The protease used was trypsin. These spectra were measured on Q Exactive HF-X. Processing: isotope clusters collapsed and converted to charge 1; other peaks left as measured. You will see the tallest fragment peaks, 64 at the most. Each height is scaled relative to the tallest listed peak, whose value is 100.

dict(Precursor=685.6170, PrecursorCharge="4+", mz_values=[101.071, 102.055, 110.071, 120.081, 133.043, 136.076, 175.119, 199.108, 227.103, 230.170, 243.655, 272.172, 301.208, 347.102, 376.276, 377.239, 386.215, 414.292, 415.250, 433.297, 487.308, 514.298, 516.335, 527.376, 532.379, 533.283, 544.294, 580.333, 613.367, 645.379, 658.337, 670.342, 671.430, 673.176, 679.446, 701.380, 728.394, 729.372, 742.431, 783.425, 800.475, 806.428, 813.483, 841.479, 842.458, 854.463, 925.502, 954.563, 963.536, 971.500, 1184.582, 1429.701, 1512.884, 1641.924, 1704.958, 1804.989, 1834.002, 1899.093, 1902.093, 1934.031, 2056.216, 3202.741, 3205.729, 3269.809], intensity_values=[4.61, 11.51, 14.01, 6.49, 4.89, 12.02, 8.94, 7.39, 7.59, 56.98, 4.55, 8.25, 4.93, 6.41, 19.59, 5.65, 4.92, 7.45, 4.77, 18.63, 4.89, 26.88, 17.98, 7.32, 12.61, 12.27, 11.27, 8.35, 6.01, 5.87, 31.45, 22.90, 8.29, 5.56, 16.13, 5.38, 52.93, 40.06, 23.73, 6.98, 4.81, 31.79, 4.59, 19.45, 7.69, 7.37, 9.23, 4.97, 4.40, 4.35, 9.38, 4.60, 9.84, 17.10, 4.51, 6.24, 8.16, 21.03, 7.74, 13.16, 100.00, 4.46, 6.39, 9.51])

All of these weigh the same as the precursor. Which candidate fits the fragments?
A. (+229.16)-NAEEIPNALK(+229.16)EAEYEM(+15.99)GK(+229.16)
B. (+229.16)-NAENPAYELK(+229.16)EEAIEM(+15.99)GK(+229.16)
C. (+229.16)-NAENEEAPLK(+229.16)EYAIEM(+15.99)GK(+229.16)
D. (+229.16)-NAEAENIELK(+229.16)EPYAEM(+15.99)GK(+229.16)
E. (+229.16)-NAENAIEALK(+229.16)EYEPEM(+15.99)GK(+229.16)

E; (+229.16)-NAENAIEALK(+229.16)EYEPEM(+15.99)GK(+229.16).

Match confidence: very high, 98%
Assignments: {"102.055": "imm(E)", "136.076": "imm(Y)", "230.170": "tag ion", "376.276": "y1", "415.250": "b2", "433.297": "y2", "516.335": "y3-CH4SO", "544.294": "b3", "580.333": "y3", "645.379": "y4-CH4SO", "658.337": "b4", "671.430": "int(EALK(+229.16))", "701.380": "a5", "729.372": "b5", "742.431": "y5-CH4SO", "806.428": "y5", "842.458": "b6", "971.500": "b7", "1512.884": "b10", "1641.924": "b11", "1704.958": "y11-CH4SO", "1804.989": "b12", "1834.002": "y12-CH4SO", "1934.031": "b13"}